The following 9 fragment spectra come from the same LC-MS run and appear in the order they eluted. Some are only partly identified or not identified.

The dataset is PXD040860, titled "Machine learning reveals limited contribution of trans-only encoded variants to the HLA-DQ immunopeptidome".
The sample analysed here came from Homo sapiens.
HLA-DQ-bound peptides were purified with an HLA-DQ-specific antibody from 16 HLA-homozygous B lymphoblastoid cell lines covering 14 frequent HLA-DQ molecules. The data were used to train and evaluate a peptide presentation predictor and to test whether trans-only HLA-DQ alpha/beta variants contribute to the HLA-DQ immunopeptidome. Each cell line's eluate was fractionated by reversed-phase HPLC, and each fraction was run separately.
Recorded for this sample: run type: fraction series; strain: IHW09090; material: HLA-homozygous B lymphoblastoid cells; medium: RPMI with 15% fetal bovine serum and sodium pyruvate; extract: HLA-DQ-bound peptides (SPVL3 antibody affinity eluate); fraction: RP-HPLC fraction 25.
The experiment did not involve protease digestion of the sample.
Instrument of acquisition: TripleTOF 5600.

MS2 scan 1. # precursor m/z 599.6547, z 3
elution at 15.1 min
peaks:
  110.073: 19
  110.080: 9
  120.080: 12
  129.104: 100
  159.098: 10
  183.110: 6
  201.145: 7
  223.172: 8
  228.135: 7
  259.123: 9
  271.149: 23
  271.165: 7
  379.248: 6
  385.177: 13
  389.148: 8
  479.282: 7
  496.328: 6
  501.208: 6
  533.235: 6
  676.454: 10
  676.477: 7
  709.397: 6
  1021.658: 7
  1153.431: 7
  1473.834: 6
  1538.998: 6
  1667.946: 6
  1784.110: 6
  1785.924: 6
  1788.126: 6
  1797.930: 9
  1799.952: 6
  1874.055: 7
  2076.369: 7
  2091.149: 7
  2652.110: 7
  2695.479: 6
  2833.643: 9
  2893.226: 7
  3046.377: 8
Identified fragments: none made
Likeliest peptide: not identified

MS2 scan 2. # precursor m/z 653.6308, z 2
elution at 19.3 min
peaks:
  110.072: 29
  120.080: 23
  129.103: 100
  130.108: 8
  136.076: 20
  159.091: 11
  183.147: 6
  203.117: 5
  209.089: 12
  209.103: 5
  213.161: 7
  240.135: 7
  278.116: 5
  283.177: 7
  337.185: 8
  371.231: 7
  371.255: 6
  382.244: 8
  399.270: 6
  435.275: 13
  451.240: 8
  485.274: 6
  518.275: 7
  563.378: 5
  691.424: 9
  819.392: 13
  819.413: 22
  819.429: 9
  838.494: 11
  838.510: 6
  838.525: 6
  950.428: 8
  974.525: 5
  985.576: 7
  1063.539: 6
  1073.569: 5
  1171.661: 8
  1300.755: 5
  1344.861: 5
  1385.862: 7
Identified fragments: none made
Likeliest peptide: unidentified

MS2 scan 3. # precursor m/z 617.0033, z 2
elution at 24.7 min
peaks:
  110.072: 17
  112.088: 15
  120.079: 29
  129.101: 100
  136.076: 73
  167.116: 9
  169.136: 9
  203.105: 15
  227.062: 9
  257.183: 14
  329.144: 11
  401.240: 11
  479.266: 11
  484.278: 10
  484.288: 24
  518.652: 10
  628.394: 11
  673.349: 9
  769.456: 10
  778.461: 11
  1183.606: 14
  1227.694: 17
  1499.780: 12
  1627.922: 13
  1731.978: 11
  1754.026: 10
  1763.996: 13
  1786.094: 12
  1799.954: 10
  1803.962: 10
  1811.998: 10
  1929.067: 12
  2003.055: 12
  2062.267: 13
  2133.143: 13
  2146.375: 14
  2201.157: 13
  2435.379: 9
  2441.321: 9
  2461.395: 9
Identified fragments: none made
Likeliest peptide: no peptide assigned

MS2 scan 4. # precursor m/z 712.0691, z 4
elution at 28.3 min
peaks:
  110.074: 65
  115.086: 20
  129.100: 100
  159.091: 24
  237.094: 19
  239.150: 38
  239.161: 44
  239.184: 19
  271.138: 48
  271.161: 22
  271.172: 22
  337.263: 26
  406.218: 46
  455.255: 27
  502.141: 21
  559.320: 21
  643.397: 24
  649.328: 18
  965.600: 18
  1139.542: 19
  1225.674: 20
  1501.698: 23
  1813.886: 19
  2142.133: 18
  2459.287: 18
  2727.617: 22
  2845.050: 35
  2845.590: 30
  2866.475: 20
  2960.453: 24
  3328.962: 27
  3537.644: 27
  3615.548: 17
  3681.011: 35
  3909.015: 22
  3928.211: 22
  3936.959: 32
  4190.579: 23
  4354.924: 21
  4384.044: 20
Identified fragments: none made
Likeliest peptide: unidentified

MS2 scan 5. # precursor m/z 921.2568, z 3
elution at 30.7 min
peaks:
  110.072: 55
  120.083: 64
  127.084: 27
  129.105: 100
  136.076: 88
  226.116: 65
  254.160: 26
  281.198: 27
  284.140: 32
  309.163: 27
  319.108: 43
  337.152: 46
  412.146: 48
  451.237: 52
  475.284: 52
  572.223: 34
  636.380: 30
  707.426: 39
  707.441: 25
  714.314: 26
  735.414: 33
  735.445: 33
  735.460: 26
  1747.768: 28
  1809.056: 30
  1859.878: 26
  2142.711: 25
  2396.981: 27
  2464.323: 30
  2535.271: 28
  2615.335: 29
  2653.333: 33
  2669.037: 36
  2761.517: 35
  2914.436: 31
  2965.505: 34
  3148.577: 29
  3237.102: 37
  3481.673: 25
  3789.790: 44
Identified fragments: none made
Likeliest peptide: no peptide assigned

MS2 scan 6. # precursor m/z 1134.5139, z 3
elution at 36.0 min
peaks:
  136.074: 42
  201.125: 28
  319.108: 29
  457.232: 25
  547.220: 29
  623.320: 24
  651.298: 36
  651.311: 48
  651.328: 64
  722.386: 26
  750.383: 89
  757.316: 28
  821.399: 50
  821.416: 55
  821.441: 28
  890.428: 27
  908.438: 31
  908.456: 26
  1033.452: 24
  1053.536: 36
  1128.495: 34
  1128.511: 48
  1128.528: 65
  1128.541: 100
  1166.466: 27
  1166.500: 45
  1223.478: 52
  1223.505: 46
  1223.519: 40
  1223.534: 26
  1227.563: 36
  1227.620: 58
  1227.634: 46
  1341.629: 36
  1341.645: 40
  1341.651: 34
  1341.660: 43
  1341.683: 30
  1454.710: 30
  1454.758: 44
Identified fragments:
136.074,immonium Y
623.320,b4
1033.452,y22 3+
1128.511,parent-H2O 3+
Likeliest peptide: RFYRTYFFVDNQYWRYDERRQM[Oxidation]MD - doubtful; alternatively RFYRTYFFVDNQYWRYDERRQMM[Oxidation]D - doubtful

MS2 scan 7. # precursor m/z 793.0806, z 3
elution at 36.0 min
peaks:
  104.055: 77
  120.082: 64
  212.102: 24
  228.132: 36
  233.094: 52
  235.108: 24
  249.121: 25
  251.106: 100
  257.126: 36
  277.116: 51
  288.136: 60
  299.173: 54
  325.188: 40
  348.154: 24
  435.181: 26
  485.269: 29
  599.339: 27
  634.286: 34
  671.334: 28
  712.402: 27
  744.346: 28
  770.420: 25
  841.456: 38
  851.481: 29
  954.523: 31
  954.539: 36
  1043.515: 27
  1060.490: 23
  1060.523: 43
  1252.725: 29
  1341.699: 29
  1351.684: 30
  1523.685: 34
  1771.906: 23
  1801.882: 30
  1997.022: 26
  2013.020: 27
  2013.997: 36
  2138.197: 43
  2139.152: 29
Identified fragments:
104.055,immonium M
120.082,immonium F
233.094,y2-H2O
251.106,y2
257.126,internal-AQG
288.136,b3-H2O
299.173,internal-LAN
348.154,internal-FEA
435.181,b4
634.286,b6
744.346,b8-H2O
1043.515,b11-NH3
1060.490,b11
1771.906,b18
1997.022,b20-NH3
2013.997,b20
Likeliest peptide: ASFEAQGALANIAVDKANLEIMT - fairly confident

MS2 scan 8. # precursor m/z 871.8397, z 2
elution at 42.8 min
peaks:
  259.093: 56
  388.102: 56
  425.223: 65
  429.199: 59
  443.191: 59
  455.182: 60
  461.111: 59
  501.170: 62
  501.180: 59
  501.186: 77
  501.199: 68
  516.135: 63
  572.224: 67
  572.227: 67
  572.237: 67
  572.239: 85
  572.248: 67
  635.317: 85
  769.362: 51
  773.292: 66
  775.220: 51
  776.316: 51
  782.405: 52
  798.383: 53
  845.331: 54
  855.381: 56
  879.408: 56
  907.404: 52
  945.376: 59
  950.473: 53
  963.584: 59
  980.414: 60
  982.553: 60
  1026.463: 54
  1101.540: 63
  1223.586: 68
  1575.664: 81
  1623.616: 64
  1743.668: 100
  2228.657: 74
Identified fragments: none made
Likeliest peptide: no reliable match

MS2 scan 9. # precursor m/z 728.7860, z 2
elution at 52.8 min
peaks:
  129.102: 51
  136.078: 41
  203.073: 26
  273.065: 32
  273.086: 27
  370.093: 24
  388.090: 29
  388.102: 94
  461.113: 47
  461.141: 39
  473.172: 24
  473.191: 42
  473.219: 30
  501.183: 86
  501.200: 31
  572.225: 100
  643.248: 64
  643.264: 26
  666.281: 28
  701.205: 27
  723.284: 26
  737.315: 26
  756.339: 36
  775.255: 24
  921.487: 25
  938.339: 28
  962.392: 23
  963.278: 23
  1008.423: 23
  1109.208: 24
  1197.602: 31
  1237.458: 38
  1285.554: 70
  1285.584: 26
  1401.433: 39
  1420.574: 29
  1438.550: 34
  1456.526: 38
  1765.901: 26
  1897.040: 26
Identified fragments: none made
Likeliest peptide: not identified